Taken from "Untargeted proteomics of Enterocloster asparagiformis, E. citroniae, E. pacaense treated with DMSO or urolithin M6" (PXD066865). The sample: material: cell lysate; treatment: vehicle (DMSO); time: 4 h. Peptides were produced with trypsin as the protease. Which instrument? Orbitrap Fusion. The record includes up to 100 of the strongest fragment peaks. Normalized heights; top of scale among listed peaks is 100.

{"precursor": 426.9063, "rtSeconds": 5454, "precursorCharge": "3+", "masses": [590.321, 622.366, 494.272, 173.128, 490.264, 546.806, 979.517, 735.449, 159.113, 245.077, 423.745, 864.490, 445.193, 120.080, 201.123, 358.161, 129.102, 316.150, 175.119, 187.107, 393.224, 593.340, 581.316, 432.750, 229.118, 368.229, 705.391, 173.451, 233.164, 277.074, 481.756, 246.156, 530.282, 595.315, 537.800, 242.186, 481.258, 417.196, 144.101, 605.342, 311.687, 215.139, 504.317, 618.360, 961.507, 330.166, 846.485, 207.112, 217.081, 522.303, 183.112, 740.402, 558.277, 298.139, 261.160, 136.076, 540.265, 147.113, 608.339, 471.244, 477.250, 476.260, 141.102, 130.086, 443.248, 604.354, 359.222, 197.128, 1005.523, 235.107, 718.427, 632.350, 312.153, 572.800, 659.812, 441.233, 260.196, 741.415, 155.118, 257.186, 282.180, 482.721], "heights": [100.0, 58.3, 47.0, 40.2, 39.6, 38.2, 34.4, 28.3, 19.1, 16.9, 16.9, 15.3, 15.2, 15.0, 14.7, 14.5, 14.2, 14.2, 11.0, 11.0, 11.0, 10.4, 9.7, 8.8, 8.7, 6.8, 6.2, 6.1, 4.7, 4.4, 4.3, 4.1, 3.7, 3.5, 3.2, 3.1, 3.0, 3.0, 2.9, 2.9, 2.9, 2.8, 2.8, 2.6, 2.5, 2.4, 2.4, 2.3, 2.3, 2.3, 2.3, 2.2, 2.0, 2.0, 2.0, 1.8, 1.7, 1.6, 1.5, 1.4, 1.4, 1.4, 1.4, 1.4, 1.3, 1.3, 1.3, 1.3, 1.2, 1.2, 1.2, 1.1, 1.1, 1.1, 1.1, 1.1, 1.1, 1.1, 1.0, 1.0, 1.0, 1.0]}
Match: VSLDEIKTFAR - 0.99
PTMs: none
Calculated monoisotopic mass: 1277.6980 Da
Error: -0.7 ppm
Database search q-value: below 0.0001
Protein match: Glutamate synthase-related protein (WMQ36_09415, A0ABV1D7V6)
Position in protein: 459-469
Order taken from the database: none
Annotation: imm. F = 120.080 | a2 = 159.113 | int(SL-CO) = 173.128 | y1 = 175.119 | int(SL-H2O) = 183.112 | b2 = 187.107 | int(SL) = 201.123 | int(DE-CO) = 217.081 | int(LD) = 229.118 | int(IK) = 242.186 | int(DE) = 245.077 | y2 = 246.156 | b3-H2O = 282.180 | int(SLD-H2O) = 298.139 | y5^2+ = 311.687 | int(SLD) = 316.150 | int(LDE) = 358.161 | y6-H2O^2+ = 359.222 | y6^2+ = 368.229 | y3 = 393.224 | y7-H2O^2+ = 423.745 | y7^2+ = 432.750 | int(SLDE) = 445.193 | int(LDEI) = 471.244 | y4-H2O = 476.260 | y4-NH3 = 477.250 | y8-H2O^2+ = 481.258 | y8^2+ = 490.264 | y4 = 494.272 | y9-H2O^2+ = 537.800 | y9^2+ = 546.806 | y10-H2O^2+ = 581.316 | y10^2+ = 590.321 | y5-H2O = 604.354 | y5-NH3 = 605.342 | y5 = 622.366 | y6-NH3 = 718.427 | y6 = 735.449 | y7-H2O = 846.485 | y7 = 864.490 | y8-H2O = 961.507 | y8 = 979.517